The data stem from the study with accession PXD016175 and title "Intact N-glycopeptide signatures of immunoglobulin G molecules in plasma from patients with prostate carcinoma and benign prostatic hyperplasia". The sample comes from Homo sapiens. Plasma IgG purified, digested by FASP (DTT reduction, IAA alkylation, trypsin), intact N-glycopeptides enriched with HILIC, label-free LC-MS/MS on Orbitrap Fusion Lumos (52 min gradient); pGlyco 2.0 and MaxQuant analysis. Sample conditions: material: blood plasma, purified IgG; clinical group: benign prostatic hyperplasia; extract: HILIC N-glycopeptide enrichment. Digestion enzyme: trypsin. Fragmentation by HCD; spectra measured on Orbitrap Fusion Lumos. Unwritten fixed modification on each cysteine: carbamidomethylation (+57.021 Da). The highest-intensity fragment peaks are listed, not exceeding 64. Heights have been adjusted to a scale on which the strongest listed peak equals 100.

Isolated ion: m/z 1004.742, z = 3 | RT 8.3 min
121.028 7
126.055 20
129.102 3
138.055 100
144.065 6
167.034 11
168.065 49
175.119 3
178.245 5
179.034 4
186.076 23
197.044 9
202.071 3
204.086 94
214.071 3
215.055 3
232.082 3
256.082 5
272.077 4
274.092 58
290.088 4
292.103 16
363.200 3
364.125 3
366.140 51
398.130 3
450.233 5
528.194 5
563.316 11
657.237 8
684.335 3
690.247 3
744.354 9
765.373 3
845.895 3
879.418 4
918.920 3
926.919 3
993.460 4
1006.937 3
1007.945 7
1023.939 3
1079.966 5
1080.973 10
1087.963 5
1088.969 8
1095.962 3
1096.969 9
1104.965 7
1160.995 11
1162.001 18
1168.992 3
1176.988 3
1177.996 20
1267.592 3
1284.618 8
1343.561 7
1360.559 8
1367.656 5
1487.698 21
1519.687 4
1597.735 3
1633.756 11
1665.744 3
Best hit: YKNNSDISSTR, glycosylated (about 1728 Da of glycan, composition uncertain), 0.90
Assignments:
121.028 7 unknown
126.055 20 unknown
129.102 3 unknown
138.055 100 HexNAc fragment oxonium
144.065 6 HexNAc fragment oxonium
167.034 11 unknown
168.065 49 HexNAc-2H2O oxonium
175.119 3 y1
178.245 5 unknown
179.034 4 unknown
186.076 23 HexNAc-H2O oxonium
197.044 9 unknown
202.071 3 unknown
204.086 94 HexNAc oxonium
214.071 3 unknown
215.055 3 unknown
232.082 3 unknown
256.082 5 unknown
272.077 4 unknown
274.092 58 unknown
290.088 4 unknown
292.103 16 unknown
363.200 3 y3
364.125 3 unknown
366.140 51 HexHexNAc oxonium
398.130 3 unknown
450.233 5 y4
528.194 5 Hex2HexNAc oxonium
563.316 11 y5
657.237 8 unknown
684.335 3 unknown
690.247 3 unknown
744.354 9 Y1 2+
765.373 3 y7
845.895 3 Y2 2+
879.418 4 y8
918.920 3 Y2+Fuc 2+
926.919 3 Y3 2+
993.460 4 y9
1006.937 3 unknown
1007.945 7 Y4 2+
1023.939 3 unknown
1079.966 5 unknown
1080.973 10 unknown
1087.963 5 unknown
1088.969 8 Y5 2+
1095.962 3 unknown
1096.969 9 unknown
1104.965 7 unknown
1160.995 11 unknown
1162.001 18 unknown
1168.992 3 unknown
1176.988 3 unknown
1177.996 20 unknown
1267.592 3 unknown
1284.618 8 Y0
1343.561 7 unknown
1360.559 8 unknown
1367.656 5 unknown
1487.698 21 Y1
1519.687 4 unknown
1597.735 3 unknown
1633.756 11 Y1+Fuc
1665.744 3 unknown